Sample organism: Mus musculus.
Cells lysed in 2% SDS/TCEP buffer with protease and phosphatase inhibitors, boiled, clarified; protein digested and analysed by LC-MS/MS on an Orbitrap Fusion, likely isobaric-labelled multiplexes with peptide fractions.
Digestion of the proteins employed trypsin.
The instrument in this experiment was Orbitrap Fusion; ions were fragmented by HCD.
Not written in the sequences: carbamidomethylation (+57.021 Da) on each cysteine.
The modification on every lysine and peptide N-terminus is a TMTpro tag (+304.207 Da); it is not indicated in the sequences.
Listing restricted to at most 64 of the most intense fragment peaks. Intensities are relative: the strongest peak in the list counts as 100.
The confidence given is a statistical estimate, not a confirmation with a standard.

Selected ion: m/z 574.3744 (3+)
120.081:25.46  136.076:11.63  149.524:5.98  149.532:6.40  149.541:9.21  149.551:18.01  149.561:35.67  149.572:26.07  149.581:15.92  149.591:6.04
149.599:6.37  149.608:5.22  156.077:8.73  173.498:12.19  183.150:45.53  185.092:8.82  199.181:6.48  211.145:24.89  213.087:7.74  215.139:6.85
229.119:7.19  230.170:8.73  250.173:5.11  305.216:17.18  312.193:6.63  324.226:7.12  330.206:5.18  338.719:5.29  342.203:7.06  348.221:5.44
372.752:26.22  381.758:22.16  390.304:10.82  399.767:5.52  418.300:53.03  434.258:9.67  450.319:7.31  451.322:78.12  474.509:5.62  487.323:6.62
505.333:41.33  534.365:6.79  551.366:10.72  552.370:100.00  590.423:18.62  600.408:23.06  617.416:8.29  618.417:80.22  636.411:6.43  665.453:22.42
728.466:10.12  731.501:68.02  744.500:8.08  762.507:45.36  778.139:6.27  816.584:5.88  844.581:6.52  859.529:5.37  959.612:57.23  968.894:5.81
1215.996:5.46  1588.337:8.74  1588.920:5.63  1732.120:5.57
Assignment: ISIILDPLTK
Certainty: 99%
Precursor error: +1.1 ppm | Explained intensity: 70% | Bond coverage: 9 of 9 | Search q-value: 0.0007 | Observed mass: 1720.101 Da | Residues whose order the peaks leave open: none
Assigned peaks:
m/z 451.322: y1
m/z 552.370: y2
m/z 665.453: y3
m/z 762.507: y4
m/z 381.758: y4^2
m/z 418.300: b1
m/z 505.333: b2
m/z 618.417: b3
m/z 731.501: b4
m/z 844.581: b5
m/z 959.612: b6
m/z 324.226: y3-H2O^2
m/z 744.500: y4-H2O
m/z 372.752: y4-H2O^2
m/z 859.529: y5-H2O
m/z 487.323: b2-H2O
m/z 600.408: b3-H2O
m/z 390.304: a1
m/z 590.423: a3
m/z 183.150: internal-PL-CO
m/z 185.092: internal-DP-CO
m/z 211.145: internal-PL
m/z 213.087: internal-DP
m/z 215.139: internal-LT
m/z 229.119: internal-LD
m/z 312.193: internal-PLT
m/z 342.203: internal-ILD
m/z 305.216: cleaved tag